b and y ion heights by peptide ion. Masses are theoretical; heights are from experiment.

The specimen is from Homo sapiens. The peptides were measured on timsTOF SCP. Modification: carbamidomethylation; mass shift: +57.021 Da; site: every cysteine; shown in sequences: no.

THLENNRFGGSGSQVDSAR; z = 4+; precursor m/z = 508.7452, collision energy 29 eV
239.1139/100 b2
246.1561/35 y2
333.1881/34 y3
352.1979/19 b3
381.6907/51 y7(2+)
448.2150/57 y4
481.2405/15 b4
535.2623/24 b9(2+)
547.2834/25 y5
563.7731/56 b10(2+)
595.2834/31 b5
607.2891/36 b11(2+)
635.7998/20 b12(2+)
675.3420/15 y6
679.3158/30 b13(2+)
743.3451/32 b14(2+)
776.3666/21 y15(2+)
819.3955/17 y8
897.4299/43 y17(2+)
906.4276/13 y9
963.4490/11 y10

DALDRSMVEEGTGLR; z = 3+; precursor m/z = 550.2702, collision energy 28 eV
329.6614/90 b6(2+)
345.2245/19 y3
395.1816/80 b7(2+)
430.7273/62 y8(2+)
444.7158/6 b8(2+)
446.2722/96 y4
503.2936/61 y5
509.2371/56 b9(2+)
632.3362/59 y6
658.3155/42 b6
675.3275/68 y12(2+)
731.8696/100 y13(2+)
761.3788/51 y7
767.3881/77 y14(2+)
789.3560/90 b7
860.4472/30 y8
888.4244/71 b8
1017.4670/61 b9
1146.5095/59 b10

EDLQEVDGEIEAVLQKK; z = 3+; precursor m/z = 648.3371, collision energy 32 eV
275.2078/74 y2
486.2195/21 b4
516.3504/41 y4
529.3162/63 y9(2+)
557.8270/87 y10(2+)
615.2620/50 b5
615.3405/86 y11(2+)
615.4188/44 y5
664.8746/83 y12(2+)
686.4559/50 y6
729.3959/84 y13(2+)
793.4252/100 y14(2+)
815.4985/51 y7
849.9673/60 y15(2+)
1015.4214/35 b9
1114.6466/62 y10

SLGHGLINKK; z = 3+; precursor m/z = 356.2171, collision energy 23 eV
275.2078/46 y2
389.2507/39 y3
405.2532/36 y7(2+)
433.7640/75 y8(2+)
490.3060/71 y9(2+)
502.3347/37 y4
565.3093/53 b6
615.4188/28 y5
672.4403/100 y6

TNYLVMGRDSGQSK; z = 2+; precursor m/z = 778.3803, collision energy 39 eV
234.1448/25 y2
379.1612/36 b3
492.2453/31 b4
506.2569/24 y5
591.3137/22 b5
621.2839/20 y6
722.3542/20 b6
779.3756/100 b7
834.4064/19 y8
965.4469/23 y9
1050.5037/6 b9
1064.5153/15 y10
1177.5994/25 y11
1409.6478/23 b13

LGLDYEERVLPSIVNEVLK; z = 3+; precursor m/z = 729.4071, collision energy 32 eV
284.1969/71 b3
399.2238/23 b4
407.7553/68 y7(2+)
488.7404/84 b8(2+)
499.7977/6 y9(2+)
538.2745/100 b9(2+)
562.2872/40 b5
594.8166/46 b10(2+)
602.3508/48 y5
701.4192/18 y6
743.4010/71 b13(2+)
748.4457/63 y13(2+)
812.9670/77 y14(2+)
814.5033/40 y7
894.4987/20 y15(2+)
901.5353/33 y8
914.4780/74 b16(2+)
952.0122/55 y16(2+)
998.5881/5 y9
1008.5543/35 y17(2+)
1037.0649/70 y18(2+)
1075.5419/23 b9
1188.6259/20 b10

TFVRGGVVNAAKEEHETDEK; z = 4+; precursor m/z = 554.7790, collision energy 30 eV
249.1234/12 b2
276.1554/27 y2
359.2057/19 b7(2+)
379.6694/15 y6(2+)
391.1823/13 y3
408.7400/1 b8(2+)
444.1907/17 y7(2+)
465.7614/39 b9(2+)
492.2300/19 y4
501.2800/9 b10(2+)
504.2929/3 b4
508.7120/16 y8(2+)
561.3143/8 b5
572.7595/14 y9(2+)
608.2780/35 y10(2+)
618.3358/24 b6
621.2726/9 y5
643.7966/27 y11(2+)
700.8181/47 y12(2+)
717.4042/100 b7
729.8886/18 b14(2+)
750.3522/13 y13(2+)
758.3315/8 y6
798.4181/9 b15(2+)
816.4727/9 b8
862.9394/12 b16(2+)
887.3741/10 y7
913.4632/9 b17(2+)
930.5156/6 b9
1001.5527/10 b10
1016.4167/6 y8
1072.5898/7 b11
1144.5117/11 y9
1215.5488/4 y10

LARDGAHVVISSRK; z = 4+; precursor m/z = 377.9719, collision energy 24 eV
345.2189/52 y6(2+)
361.1906/100 b7(2+)
390.2459/29 y3
410.7249/61 b8(2+)
477.2780/36 y4
527.3118/77 y10(2+)
584.3151/65 b6
590.3621/82 y5
689.4304/42 y6
721.3740/51 b7
788.4988/38 y7

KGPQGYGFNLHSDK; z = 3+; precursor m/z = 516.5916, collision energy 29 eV
349.1718/33 y3
357.1825/78 y6(2+)
418.2085/32 b8(2+)
430.7167/18 y7(2+)
459.2274/36 y8(2+)
468.2565/54 b5
486.2307/100 y4
569.2698/38 y10(2+)
599.3148/75 y5
600.3015/65 b11(2+)
631.3198/40 b6
633.2991/65 y11(2+)
643.8174/66 b12(2+)
688.3413/30 b7
701.3309/42 b13(2+)
713.3577/31 y6
835.4097/21 b8
860.4261/39 y7
917.4476/51 y8
949.4526/24 b9